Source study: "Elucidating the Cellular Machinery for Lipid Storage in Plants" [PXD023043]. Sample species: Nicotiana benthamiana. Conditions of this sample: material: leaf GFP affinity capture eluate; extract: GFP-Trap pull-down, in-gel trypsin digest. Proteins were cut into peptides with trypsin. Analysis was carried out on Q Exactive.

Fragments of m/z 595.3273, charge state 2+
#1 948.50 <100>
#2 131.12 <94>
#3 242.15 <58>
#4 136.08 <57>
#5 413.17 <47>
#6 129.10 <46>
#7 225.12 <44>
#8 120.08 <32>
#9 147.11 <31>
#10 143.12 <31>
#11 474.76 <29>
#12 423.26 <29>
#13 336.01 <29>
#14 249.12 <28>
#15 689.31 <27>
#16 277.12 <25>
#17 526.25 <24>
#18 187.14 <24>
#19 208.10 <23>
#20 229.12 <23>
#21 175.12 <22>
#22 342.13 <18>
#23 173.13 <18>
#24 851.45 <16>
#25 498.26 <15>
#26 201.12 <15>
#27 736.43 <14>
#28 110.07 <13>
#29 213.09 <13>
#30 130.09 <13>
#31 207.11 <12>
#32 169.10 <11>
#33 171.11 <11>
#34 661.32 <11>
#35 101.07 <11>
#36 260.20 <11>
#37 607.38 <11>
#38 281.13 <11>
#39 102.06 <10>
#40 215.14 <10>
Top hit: LQPDEAIYLK
Probability: 99%
Modified residues: none
Molecular formula: C55H88N12O17
Calculated monoisotopic mass: 1188.6390 Da
Precursor mass error: +0.8 ppm
Bonds covered: 6 of 9
Observed mass: 1188.640 Da
Annotated peaks:
147.11,y1
260.20,y2
423.26,y3
607.38,y5
851.45,y7
948.50,y8
474.76,y8++
242.15,b2
129.10,y1-H2O
130.09,y1-NH3
225.12,b2-NH3
342.13,internal PDE
413.17,internal PDEA
526.25,internal PDEAI
689.31,internal PDEAIY
101.07,immonium Q
102.06,immonium E
136.08,immonium Y